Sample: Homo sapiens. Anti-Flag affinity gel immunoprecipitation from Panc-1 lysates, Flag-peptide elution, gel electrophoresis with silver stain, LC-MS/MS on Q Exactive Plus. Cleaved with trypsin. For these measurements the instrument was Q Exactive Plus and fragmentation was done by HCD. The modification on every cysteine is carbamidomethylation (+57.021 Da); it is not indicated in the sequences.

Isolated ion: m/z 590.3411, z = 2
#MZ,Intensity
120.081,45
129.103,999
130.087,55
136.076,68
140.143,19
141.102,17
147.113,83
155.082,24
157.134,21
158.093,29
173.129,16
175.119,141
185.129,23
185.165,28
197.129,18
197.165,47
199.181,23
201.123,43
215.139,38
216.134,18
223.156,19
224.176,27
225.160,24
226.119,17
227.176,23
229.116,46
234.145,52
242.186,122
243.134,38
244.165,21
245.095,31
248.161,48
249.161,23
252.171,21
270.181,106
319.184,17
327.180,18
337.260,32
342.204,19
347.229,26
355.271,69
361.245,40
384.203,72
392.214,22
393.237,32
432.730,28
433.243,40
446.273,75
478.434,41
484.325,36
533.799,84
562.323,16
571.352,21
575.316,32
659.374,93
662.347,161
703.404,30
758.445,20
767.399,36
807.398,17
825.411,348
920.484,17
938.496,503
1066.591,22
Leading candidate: IKLYSESLAR
Probability: 0.99
Mods: none
Calculated mass: 1178.6659 Da
Error: +1.5 ppm
Explained intensity: 43%
Bonds covered: 7 of 9
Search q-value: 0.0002
Precursor neutral mass: 1178.668 Da
Assigned peaks: [(136.076, "imm. Y"), (157.134, "int LA-CO"), (158.093, "y1-NH3"), (173.129, "int SL-CO"), (175.119, "y1"), (185.129, "int LA"), (201.123, "int SL"), (224.176, "b2-H2O"), (225.160, "b2-NH3"), (242.186, "b2"), (337.260, "b3-H2O"), (355.271, "b3"), (446.273, "y4"), (533.799, "y9++"), (575.316, "y5"), (662.347, "y6"), (807.398, "y7-H2O"), (825.411, "y7"), (920.484, "y8-H2O"), (938.496, "y8"), (1066.591, "y9")]